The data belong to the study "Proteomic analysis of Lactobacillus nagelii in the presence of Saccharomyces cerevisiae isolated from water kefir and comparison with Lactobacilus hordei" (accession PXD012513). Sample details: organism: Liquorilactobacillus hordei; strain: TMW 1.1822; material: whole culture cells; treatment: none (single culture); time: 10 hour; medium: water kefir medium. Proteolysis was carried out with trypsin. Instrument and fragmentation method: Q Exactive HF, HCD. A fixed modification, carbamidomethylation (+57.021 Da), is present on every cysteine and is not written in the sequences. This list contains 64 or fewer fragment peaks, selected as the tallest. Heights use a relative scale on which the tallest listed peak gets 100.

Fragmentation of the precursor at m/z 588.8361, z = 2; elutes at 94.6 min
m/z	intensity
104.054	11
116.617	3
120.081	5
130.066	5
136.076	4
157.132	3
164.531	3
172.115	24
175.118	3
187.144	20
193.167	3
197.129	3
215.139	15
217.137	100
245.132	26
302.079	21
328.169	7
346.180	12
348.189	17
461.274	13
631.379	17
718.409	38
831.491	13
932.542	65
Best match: MITLSGIIGSGK
Confidence: 99%
Theoretical neutral mass: 1175.6584 Da
Precursor mass error: -0.6 ppm
Share of listed intensity explained: 83%
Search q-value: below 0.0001
Order taken from the database: M1-I2, G6-I7, G9-K12
Fragment ions: 104.054 imm(M), 187.144 internal-IT-CO, 197.129 internal-IT-H2O, 215.139 internal-IT, 217.137 a2, 245.132 b2, 328.169 b3-H2O, 346.180 b3, 348.189 y4, 461.274 y5, 631.379 y7, 718.409 y8, 831.491 y9, 932.542 y10